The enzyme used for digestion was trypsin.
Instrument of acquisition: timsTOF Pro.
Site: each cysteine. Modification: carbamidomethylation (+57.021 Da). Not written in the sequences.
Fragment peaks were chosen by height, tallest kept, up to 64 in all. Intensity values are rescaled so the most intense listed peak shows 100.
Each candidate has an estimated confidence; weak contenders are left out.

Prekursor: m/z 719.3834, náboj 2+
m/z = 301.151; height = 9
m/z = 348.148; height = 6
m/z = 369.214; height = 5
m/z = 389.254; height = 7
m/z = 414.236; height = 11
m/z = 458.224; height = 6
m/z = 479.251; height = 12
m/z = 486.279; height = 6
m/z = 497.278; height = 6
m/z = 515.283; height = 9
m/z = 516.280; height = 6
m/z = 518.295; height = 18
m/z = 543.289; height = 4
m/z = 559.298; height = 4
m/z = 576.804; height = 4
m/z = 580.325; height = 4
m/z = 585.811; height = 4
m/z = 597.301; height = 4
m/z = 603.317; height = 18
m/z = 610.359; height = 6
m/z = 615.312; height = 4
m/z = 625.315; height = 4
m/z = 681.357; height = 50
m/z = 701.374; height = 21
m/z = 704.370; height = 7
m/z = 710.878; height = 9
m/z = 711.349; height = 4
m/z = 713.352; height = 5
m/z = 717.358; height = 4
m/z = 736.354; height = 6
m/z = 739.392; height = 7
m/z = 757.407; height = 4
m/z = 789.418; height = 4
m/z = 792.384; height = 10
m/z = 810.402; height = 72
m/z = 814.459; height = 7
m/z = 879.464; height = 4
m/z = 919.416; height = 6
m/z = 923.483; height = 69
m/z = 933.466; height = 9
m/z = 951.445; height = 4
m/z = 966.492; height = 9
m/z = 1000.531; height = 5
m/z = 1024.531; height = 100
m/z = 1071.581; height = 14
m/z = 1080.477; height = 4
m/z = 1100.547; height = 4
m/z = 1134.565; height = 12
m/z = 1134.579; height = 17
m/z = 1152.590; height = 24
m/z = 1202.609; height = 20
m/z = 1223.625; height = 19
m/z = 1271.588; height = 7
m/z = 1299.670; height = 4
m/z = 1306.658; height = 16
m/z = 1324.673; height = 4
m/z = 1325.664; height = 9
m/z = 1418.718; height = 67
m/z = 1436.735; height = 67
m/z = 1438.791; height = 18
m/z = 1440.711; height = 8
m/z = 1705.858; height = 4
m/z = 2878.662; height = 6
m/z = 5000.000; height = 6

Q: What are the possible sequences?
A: LTAQTLEYELTR (near certain, 99%)

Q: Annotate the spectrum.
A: {"389.25": "y3", "518.30": "y4", "681.36": "y5", "810.40": "y6", "923.48": "y7", "1024.53": "y8", "1152.59": "y9", "576.80": "y9++", "1223.63": "y10", "1324.67": "y11", "414.24": "b4", "515.28": "b5", "757.41": "b7", "792.38": "y6-H2O", "1134.58": "y9-H2O", "603.32": "y10-H2O++", "1306.66": "y11-H2O", "497.28": "b5-H2O", "610.36": "b6-H2O", "739.39": "b7-H2O", "710.88": "precursor-NH3++", "301.15": "int TAQ"}

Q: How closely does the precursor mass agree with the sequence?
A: The mass error is +0.8 ppm, as the calculated m/z is 719.3828.

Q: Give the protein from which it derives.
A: Uncharacterized protein (XAT740_LOCUS32199, A0A815IDG6, Adineta ricciae), residues 4316 to 4327; it is shared, with other genes numbering 1.

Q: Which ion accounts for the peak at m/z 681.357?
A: That peak, m/z 681.357, is y5: the last 5 residues (YELTR), charge 1+.

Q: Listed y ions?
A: y3, y4, y5, y6, y7, y8, y9, y10 and y11.